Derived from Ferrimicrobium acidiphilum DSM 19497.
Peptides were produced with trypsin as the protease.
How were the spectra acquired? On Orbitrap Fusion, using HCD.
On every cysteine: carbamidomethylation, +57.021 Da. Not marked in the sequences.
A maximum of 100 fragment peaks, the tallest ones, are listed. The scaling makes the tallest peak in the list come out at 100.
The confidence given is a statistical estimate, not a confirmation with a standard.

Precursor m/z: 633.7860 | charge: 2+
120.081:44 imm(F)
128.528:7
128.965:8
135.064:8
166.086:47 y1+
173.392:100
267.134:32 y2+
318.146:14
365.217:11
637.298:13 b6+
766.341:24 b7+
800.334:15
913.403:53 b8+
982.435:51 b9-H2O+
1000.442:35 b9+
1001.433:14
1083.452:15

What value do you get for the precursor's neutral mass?
That works out to 1265.557 Da: (m/z − 1.00728) × 2.

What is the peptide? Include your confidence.
* LGEAHEEFSTF [0.99]

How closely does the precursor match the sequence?
Against the calculated m/z of 633.7855, the error is +0.8 ppm.

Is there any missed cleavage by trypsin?
The peptide contains none.

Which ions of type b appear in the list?
b6, b7, b8 and b9.

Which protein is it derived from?
Uncharacterized protein (FEAC_07730, A0A0D8FWN4), residues 313 to 323.